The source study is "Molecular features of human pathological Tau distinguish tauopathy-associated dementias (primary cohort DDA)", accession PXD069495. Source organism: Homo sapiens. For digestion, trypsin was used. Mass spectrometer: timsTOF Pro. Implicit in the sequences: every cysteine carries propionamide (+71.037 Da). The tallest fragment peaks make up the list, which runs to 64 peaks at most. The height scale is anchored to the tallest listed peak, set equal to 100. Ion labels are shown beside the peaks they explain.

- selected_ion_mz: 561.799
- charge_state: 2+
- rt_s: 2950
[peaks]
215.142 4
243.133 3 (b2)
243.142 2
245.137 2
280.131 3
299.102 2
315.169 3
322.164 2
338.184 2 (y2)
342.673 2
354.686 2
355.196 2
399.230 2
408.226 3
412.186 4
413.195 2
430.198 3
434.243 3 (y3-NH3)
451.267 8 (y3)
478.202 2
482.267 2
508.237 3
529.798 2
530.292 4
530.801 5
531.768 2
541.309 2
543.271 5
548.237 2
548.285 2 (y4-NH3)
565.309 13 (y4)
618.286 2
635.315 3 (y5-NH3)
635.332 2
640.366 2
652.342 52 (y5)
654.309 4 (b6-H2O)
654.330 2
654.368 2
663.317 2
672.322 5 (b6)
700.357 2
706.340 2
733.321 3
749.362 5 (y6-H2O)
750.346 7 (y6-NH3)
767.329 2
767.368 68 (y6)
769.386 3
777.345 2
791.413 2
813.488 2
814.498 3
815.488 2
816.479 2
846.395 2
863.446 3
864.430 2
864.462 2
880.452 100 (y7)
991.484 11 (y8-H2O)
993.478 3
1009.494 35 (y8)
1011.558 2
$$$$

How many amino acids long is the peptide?
9 residues in total.

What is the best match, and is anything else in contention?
{"LELDSNLYR": "almost certain, 99%"}